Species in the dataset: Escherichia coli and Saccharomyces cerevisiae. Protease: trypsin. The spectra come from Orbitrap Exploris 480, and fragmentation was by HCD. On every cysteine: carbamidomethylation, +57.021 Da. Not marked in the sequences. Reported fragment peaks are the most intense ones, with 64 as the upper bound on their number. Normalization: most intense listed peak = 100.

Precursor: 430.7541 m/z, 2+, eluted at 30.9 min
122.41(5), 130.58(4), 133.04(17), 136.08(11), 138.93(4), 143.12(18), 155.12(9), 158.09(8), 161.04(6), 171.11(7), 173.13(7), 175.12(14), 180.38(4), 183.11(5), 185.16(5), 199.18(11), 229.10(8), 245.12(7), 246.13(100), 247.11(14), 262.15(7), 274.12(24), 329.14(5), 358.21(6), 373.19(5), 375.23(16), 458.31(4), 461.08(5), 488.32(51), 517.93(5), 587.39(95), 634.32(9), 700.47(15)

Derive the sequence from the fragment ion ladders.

The precursor is at m/z 430.7541, its charge is 2+, and its neutral mass is 859.494 Da.

y-ion series, C-terminus onward, starting at 19.018 (water plus a proton):
y1 175.12: +156.10 = R
y2 262.15: +87.03 = S
y3 375.23: +113.08 = L/I
y4 488.32: +113.09 = L/I
y5 587.39: +99.07 = V
y6 700.47: +113.08 = L/I
The gap from the last y ion to the whole peptide (MH+) is 160.03, which corresponds to C(+57.02)

b series, read from the N-terminus, beginning at a proton (1.007):
b2 274.12: +273.11 = perhaps C(+57.02) + L/I, or S + W (order unknown)
b3 373.19: +99.07 = V

The matching peptide is CLVILSR; 859.495 Da is its calculated mass. The masses do not tell L from I, so that choice is not read from the ladders.

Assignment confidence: very high, 99%
Fragment ions: 175.12 = y1, 262.15 = y2, 375.23 = y3, 488.32 = y4, 587.39 = y5, 700.47 = y6, 274.12 = b2, 373.19 = b3, 158.09 = y1-NH3, 245.12 = y2-NH3, 358.21 = y3-NH3, 133.04 = a1, 246.13 = a2